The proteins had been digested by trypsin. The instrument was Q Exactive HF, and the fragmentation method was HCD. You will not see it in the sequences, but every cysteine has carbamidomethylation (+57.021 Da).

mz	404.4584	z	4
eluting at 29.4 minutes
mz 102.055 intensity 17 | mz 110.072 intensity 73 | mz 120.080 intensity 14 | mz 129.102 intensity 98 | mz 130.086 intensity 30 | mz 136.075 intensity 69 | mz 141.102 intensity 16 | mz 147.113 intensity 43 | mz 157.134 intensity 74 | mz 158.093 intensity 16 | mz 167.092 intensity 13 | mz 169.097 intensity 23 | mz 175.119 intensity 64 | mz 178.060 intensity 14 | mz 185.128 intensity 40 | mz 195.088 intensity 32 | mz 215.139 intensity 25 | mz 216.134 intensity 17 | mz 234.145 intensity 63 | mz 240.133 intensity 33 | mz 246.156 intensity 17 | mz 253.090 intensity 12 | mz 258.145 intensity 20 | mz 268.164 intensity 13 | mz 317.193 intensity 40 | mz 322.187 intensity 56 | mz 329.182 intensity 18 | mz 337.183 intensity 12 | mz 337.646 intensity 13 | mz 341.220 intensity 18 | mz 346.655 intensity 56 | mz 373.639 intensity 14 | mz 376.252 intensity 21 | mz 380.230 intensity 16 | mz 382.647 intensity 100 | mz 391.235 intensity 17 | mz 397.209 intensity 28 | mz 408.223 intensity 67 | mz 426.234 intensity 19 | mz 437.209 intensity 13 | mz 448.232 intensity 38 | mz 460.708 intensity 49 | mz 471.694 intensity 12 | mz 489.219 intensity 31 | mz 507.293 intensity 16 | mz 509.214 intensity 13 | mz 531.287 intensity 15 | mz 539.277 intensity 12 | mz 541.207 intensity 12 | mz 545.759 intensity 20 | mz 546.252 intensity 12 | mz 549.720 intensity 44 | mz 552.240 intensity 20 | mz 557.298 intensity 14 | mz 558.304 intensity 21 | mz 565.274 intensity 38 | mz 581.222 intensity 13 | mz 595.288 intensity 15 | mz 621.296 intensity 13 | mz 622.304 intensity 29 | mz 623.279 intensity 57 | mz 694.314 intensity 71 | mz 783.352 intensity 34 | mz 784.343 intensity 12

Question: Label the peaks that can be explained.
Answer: 147.113 is y1 +K | 234.145 is y2 +S | 397.209 is y3 +Y | 539.277 is y5 +AA | 783.352 is y7 +DE | 460.708 is y8++ +H | 489.219 is y9++ +G | 545.759 is y10++ +L | 258.145 is b2 +EK | 426.234 is b4 +PA | 129.102 is y1-H2O | 130.086 is y1-NH3 | 216.134 is y2-H2O | 622.304 is y12-NH3++ | 240.133 is b2-H2O | 337.183 is b3-H2O | 169.097 is b3-H2O++ | 408.223 is b4-H2O | 507.293 is b5-H2O | 102.055 is a1 | 268.164 is internal PAV | 341.220 is internal AVLG | 110.072 is immonium H | 136.075 is immonium Y

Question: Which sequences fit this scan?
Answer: EKPAVLGHDEAAYSK
Match probability: 99%